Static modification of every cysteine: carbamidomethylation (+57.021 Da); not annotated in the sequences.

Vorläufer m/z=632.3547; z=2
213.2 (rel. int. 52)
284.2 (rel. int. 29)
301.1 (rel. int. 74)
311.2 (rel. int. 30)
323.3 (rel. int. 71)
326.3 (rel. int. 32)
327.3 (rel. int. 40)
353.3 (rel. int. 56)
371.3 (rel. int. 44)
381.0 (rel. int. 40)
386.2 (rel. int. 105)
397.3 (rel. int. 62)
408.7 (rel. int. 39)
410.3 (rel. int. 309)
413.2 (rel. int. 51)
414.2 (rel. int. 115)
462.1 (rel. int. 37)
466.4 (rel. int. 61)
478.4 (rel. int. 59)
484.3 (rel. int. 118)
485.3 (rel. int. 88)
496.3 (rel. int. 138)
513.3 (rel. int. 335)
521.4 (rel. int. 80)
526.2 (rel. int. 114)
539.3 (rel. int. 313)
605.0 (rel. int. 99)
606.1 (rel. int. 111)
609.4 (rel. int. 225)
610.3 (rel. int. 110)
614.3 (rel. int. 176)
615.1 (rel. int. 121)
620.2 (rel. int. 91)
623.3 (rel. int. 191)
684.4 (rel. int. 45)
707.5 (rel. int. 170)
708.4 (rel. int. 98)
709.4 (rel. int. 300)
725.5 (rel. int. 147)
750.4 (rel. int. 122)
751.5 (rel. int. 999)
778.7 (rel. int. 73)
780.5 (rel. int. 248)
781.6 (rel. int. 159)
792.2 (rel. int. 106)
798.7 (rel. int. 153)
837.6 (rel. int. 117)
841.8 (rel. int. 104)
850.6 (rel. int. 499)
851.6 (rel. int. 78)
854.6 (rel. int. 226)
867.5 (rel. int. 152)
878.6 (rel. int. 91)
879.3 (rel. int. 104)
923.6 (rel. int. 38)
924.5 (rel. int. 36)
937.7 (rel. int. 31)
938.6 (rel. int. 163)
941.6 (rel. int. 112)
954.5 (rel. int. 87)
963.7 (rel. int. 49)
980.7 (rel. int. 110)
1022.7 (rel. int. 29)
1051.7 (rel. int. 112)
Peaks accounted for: b3-NH3 at 284.2, b3 at 301.1, y3 at 323.3, a4 at 386.2, b4-NH3 at 397.3, y4 at 410.3, b4 at 414.2, b5-NH3 at 496.3, b5 at 513.3, y5-H2O at 521.4, y5 at 539.3, b6-NH3 at 609.4, b6-NH3 M+1 at 610.3, prec-H2O^2 at 623.3, b7-H2O at 707.5, b7-H2O M+1 at 708.4, b7 at 725.5, y7 at 751.5, b8-NH3 at 837.6, y8 at 850.6, y8 M+1 at 851.6, b8 at 854.6, b9-H2O at 923.6, b9 at 941.6, y9 at 963.7
Proposed peptide: ADNLVIVESPAK(+8.01) (secure)
Chemical formula: C49[13C]6H94N12[15N]2O19
Calculated monoisotopic mass: 1262.6962 Da
Matched intensity: 56%
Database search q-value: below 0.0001
Observed mass: 1262.695 Da
Order not shown by the fragments: A1-N3, I6-V7, P10-K12

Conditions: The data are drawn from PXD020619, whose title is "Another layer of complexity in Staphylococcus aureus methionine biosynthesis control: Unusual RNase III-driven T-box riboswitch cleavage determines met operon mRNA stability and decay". The sample material stems from Staphylococcus aureus subsp. aureus str. Newman. Experimental condition: strain: Newman; material: cells; medium: chemically defined medium without methionine; treatment: methionine addition after methionine deprivation; dose: 10 mM methionine. enzyme=trypsin. Fragment masses are of low resolution, good to about 0.5 m/z.